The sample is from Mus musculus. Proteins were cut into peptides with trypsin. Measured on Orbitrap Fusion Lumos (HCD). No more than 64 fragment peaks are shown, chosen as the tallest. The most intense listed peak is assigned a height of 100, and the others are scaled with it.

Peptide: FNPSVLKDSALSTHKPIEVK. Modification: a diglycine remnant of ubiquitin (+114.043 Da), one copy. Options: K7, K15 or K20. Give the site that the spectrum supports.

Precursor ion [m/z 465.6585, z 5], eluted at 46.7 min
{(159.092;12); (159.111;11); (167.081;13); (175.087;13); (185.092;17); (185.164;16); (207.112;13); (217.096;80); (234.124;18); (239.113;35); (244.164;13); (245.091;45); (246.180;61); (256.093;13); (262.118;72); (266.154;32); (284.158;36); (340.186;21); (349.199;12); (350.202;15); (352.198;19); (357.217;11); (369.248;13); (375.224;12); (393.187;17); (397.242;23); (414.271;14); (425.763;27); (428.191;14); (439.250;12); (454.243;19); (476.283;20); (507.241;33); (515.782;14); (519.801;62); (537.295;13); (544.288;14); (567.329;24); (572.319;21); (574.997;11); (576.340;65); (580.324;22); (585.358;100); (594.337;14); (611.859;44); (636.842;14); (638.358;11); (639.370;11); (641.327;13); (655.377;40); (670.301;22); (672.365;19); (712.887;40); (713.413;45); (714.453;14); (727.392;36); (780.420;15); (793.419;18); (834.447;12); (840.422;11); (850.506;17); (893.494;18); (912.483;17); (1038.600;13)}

Take y9++ at 519.801, y10++ at 576.340 and y11++ at 611.859: this evidence fits K7 and not K15. The observation of y9++ at 519.801, y10++ at 576.340 and y5+ at 585.358 is consistent with K7 and inconsistent with K20. K7 is the site: FNPSVLK[GG]DSALSTHKPIEVK.

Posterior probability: 99%
Marked peaks: 167.081 is internal-PS-H2O, 185.092 is internal-PS, 234.124 is a2+, 239.113 is internal-TH, 245.091 is b2-NH3+, 246.180 is y2+, 262.118 is b2+, 284.158 is internal-PSV, 340.186 is internal-PIE, 357.217 is y3-H2O+, 375.224 is y3+, 397.242 is internal-PSVL, 425.763 is y7++, 428.191 is b4-H2O+, 439.250 is internal-PIEV, 476.283 is y8++, 519.801 is y9++, 567.329 is y10-H2O++, 576.340 is y10++, 585.358 is y5+, 611.859 is y11++, 641.327 is b6-NH3+, 655.377 is y12++, 712.887 is y13++, 850.506 is y7+, 1038.600 is y9+